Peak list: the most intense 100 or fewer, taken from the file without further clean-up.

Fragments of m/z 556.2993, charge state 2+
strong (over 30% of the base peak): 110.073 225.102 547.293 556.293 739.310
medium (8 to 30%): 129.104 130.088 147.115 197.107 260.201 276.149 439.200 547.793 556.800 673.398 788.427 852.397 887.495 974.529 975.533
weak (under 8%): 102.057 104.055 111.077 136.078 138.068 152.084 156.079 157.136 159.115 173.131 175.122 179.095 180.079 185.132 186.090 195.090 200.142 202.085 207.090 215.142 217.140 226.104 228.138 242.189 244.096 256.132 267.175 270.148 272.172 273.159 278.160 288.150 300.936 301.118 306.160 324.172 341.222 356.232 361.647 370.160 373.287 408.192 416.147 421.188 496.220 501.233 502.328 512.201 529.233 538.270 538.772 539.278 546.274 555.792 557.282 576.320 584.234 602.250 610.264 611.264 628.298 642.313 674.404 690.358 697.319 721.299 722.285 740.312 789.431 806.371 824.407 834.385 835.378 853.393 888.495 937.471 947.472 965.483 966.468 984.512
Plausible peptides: {"HSVN[Deamidated]GNEILK": 0.99}
PTMs: deamidation on N4
Molecular formula: C47H78N14O17
Precursor error: +15.4 ppm
Share of listed intensity explained: 73%
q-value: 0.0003
Taxon: Carnobacterium divergens
Order taken from the database: none
Explained peaks:
  102.057 imm. E
  110.073 imm. H
  111.077 imm. H isotope
  129.104 y1-H2O
  130.088 y1-NH3
  147.115 y1
  197.107 a2
  207.090 b2-H2O
  225.102 b2
  226.104 b2 isotope
  242.189 y2-H2O
  244.096 internal-NE
  260.201 y2
  301.118 internal-GNE
  306.160 b3-H2O
  324.172 b3
  361.647 b7-NH3 2+
  370.160 b7 2+
  373.287 y3
  416.147 internal-N[Deamidated]GNE
  421.188 b4-H2O
  439.200 b4
  496.220 b5
  502.328 y4
  547.293 p-H2O 2+
  547.793 p-H2O 2+ isotope
  610.264 b6
  611.264 b6 isotope
  673.398 y6
  674.404 y6 isotope
  721.299 b7-H2O
  722.285 b7-NH3
  739.310 b7
  740.312 b7 isotope
  788.427 y7
  789.431 y7 isotope
  824.407 a8
  834.385 b8-H2O
  835.378 b8-NH3
  852.397 b8
  853.393 b8 isotope
  887.495 y8
  888.495 y8 isotope
  947.472 b9-H2O
  965.483 b9
  974.529 y9
  975.533 y9 isotope

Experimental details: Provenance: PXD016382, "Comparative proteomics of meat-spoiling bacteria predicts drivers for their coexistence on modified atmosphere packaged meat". Conditions of this sample: material: bacterial cells; medium: meat simulation medium; time: exponential growth phase. For digestion, trypsin was used. Instrument: Q Exactive HF-X; fragmentation: HCD.